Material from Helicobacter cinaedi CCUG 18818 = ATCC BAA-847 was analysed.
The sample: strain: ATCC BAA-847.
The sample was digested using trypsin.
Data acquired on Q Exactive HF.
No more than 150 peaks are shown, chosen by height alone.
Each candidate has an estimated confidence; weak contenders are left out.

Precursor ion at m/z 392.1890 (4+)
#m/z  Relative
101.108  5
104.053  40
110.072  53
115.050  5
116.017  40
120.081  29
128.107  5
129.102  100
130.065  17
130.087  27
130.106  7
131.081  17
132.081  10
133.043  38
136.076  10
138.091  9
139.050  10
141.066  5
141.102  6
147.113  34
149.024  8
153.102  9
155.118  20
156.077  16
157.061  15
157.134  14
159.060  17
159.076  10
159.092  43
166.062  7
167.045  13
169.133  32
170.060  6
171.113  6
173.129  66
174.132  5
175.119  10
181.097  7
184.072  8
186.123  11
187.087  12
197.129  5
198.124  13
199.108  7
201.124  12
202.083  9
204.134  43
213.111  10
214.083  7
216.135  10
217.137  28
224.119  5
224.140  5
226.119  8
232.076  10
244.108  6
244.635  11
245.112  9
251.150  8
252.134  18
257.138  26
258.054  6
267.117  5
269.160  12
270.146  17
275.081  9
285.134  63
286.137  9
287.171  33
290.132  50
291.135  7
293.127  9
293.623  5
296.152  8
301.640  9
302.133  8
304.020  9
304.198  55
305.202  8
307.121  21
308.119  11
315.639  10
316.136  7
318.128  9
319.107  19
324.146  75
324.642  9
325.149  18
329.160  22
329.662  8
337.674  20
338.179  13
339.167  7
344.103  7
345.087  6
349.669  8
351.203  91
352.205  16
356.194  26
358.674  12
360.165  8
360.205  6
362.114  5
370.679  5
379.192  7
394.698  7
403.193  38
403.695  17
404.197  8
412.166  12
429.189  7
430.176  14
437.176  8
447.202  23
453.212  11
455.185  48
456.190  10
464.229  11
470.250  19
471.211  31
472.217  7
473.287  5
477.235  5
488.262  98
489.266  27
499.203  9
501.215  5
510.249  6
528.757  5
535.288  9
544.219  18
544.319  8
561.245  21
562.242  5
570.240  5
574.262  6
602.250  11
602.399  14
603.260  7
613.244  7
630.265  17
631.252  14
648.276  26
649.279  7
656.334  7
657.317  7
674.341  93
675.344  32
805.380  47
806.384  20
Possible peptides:
1) KSAC[+57.0215]NSIMWHFGK: 0.99
Modifications: carbamidomethylation on C4 | Molecular formula: C69H104N20O18S2 | Monoisotopic mass: 1564.7279 Da | Error: -0.6 ppm | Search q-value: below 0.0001 | Source protein: Aconitate hydratase B (acnB, A0AAI8QH17) | Protein positions: 249-261 | Precursor neutral mass: 1564.727 Da
Fragment annotation:
- 129.102: y1-18
- 488.262: y4
- 674.341: y5
- 351.203: y3
- 324.146: int WH
- 173.129: int SI-28
- 285.134: int HF
- 110.072: immonium H
- 290.132: int MW-28
- 455.185: int MWH
- 805.380: y6
- 204.134: y2
- 159.092: immonium W
- 104.053: immonium M
- 403.193: y6^2+
- 133.043: immonium C(cam)
- 147.113: y1
- 287.171: b3
- 675.344: y5 isotope
- 471.211: int WHF
- 120.081: immonium F
- 489.266: y4 isotope
- 130.087: y1-17
- 257.138: int HF-28
- 648.276: b6
- 447.202: b4
- 329.160: y5-17^2+
- 561.245: b5
- 337.674: y5^2+
- 806.384: y6 isotope
- 319.107: int SAC[+57.0215]
- 470.250: y4-18
- 325.149: int WH isotope
- 544.219: b5-17
- 270.146: b3-17
- 131.081: int SA-28
- 630.265: b6-18
- 403.695: y6^2+ isotope
- 352.205: y3 isotope
- 430.176: b4-17
- 631.252: b6-17
- 338.179: y5^2+ isotope
- 198.124: b2-18
- 269.160: b3-18
- 201.124: int SI
- 244.635: y4^2+
- 602.250: int MWHF
- 186.123: y2-18
- 216.135: b2
- 159.076: int SA
- 232.076: int AC[+57.0215]
- 315.639: b6-18^2+
- 456.190: int MWH isotope
- 286.137: int HF isotope
- 318.128: int MW
- 275.081: int C[+57.0215]N
- 202.083: int NS
- 324.642: b6^2+
- 329.662: y5-17^2+ isotope
- 296.152: int WH-28
- 404.197: y6^2+ 2nd isotope
- 360.165: y12^4+
- 184.072: int NS-18
- 649.279: b6 isotope
- 199.108: b2-17
- 472.217: int WHF isotope
- 130.106: y1-18 isotope
- 429.189: b4-18
- 291.135: int MW-28 isotope
- 657.317: y5-17
- 344.103: int C[+57.0215]NS-18
- 174.132: int SI-28 isotope
- 141.066: int SA-18
- 101.108: a1
- 362.114: int C[+57.0215]NS